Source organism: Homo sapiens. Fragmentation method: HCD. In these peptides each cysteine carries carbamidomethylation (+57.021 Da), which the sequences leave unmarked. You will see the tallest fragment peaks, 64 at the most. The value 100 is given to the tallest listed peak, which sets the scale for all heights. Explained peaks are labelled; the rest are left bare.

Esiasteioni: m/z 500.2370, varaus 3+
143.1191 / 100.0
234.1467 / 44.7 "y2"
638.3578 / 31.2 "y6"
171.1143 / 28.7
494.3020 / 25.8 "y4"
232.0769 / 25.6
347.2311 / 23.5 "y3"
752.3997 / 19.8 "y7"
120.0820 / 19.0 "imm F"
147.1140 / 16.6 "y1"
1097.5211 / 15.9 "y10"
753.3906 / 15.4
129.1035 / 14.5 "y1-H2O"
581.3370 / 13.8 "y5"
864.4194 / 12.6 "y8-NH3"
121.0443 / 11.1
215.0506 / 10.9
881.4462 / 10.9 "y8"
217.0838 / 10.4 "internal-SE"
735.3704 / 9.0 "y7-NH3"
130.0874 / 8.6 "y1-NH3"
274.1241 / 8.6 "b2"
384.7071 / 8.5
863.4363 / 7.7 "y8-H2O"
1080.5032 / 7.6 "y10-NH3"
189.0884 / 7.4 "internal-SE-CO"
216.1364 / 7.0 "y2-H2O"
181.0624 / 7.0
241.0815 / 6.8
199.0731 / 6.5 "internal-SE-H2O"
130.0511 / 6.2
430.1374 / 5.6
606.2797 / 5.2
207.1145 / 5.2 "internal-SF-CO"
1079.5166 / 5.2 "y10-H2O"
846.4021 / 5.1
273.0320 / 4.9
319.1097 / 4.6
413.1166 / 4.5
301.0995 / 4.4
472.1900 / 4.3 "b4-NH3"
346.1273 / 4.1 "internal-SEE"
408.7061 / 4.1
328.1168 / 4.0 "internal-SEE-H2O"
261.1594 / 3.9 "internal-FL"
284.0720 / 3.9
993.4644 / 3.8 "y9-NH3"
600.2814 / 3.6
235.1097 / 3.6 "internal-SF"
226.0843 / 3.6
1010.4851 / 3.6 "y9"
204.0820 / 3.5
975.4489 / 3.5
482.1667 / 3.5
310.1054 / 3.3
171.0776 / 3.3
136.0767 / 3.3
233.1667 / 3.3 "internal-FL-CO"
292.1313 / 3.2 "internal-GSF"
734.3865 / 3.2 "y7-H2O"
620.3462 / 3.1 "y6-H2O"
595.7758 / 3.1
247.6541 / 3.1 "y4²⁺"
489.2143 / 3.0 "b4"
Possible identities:
1. ICQSEENGSFLSK (firm)
Mods: only the fixed ones | Chemical formula: C62H99N17O24S | Share of listed intensity explained: 56% | Observed mass: 1497.689 Da | Residues whose order the peaks leave open: I1-C2